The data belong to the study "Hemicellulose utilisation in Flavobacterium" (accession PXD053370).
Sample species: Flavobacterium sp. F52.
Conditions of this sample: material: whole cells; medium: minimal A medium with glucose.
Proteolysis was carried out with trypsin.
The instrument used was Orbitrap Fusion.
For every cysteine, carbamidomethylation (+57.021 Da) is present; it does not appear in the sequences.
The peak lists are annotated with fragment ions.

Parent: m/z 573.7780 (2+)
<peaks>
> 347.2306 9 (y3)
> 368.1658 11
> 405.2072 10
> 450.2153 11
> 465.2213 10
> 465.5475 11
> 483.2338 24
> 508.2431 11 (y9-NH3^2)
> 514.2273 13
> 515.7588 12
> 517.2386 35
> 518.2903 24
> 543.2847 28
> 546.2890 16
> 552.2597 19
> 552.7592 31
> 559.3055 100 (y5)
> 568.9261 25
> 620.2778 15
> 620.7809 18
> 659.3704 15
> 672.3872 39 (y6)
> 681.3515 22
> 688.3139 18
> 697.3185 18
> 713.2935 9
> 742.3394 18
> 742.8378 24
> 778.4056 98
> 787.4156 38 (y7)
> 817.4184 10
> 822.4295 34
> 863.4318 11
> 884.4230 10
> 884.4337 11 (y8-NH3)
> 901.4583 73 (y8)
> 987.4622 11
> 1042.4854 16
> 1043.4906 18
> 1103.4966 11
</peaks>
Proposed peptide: NMNDLPDSIK
Probability correct: 75%
Competing matches: NMNDLPDSLK, probability 25%
The I/L forms fit the peaks equally well.
Observed mass: 1145.541 Da